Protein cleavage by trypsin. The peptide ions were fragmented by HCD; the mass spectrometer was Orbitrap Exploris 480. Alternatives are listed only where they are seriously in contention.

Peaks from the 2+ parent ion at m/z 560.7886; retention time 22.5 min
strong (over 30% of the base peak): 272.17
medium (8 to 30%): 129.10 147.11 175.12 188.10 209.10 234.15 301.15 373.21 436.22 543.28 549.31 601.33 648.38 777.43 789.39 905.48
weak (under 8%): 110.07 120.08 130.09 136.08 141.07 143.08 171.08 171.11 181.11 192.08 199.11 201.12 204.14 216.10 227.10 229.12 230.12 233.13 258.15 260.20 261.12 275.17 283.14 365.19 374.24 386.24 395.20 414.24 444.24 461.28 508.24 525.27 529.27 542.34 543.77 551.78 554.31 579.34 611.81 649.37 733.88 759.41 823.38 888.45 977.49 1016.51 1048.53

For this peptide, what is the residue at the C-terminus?
K = lysine.

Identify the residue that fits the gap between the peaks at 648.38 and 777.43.
A difference of 129.05 is observed; it matches glutamate (E), residue mass 129.04.

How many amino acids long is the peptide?
Its length is 10 residues.

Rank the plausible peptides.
{"NTQEVIAMSK": "high"}

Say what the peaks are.
147.11,y1
234.15,y2
365.19,y3
436.22,y4
549.31,y5
648.38,y6
777.43,y7
905.48,y8
216.10,b2
129.10,y1-H2O
130.09,y1-NH3
759.41,y7-H2O
888.45,y8-NH3
444.24,y8-H2O^2
188.10,a2
551.78,prec-H2O^2

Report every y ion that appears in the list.
y1, y2, y3, y4, y5, y6, y7 and y8.